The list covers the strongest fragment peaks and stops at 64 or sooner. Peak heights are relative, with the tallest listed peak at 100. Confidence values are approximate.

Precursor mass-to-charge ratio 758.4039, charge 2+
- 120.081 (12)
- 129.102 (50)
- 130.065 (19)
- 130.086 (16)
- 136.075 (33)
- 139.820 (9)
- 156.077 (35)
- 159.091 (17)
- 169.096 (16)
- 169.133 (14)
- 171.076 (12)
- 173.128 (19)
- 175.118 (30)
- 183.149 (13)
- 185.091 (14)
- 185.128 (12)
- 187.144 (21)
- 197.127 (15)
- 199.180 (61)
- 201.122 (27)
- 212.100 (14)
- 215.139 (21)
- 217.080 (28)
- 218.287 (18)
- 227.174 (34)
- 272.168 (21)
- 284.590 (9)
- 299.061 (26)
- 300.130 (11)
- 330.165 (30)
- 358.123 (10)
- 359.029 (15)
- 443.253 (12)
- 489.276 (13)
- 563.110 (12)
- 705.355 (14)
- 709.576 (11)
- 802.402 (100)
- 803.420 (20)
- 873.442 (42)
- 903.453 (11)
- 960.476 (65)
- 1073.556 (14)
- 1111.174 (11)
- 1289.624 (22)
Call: LITDLSAPSESINR, probability 99%
Modified residues: none
Elemental formula: C64H110N18O24
Monoisotopic mass: 1514.7940 Da
Error: -0.5 ppm
Share of listed intensity explained: 43%
Bonds covered: 8 of 13
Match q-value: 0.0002
Observed mass: 1514.793 Da
Explained peaks:
mz,ion
175.12,y1
199.18,a2
227.17,b2
330.17,internal ITD
443.25,b4
489.28,y4
705.36,y6
802.40,y7
873.44,y8
960.48,y9
1073.56,y10
1289.62,y12

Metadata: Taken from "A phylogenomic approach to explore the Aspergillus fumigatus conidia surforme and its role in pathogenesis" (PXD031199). Sample conditions: material: conidial surface peptides (trypsin shaving); medium: potato dextrose agar. The proteins had been digested by trypsin. The mass spectrometer was Q Exactive HF.